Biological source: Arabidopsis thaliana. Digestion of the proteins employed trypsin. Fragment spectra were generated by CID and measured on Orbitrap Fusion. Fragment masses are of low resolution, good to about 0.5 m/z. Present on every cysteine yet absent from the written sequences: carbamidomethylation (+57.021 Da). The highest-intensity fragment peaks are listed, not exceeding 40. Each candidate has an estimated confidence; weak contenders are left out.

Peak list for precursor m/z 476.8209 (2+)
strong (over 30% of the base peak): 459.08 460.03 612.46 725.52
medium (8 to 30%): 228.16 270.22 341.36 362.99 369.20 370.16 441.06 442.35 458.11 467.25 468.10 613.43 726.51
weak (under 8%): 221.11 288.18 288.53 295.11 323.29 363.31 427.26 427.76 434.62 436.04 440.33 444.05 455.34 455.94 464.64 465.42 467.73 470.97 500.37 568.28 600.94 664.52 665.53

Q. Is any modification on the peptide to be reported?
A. None to report.

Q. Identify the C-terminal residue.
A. R = arginine.

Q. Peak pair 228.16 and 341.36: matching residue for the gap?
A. The gap equals 113.20 and corresponds to leucine or isoleucine (L/I), which has a residue mass of 113.08.

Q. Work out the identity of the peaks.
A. y2 +IR (288.18) | y5 +PNL (612.46) | y6 +L (725.52) | y6^2 (363.31) | b2 +VK (228.16) | b3 +L (341.36) | b6 +PNL (665.53) | y2-18 (270.22) | b3-18 (323.29) | y5 isotope (613.43) | y6 isotope (726.51)

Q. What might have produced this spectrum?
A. VKLPNLIR (confidence 0.98)

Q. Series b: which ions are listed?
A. b2, b3 and b6.

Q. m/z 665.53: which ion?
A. The peak at m/z 665.53 is the ion b6, which here means the first 6 residues (VKLPNL), charge 1+.

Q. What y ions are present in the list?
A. y2, y5 and y6.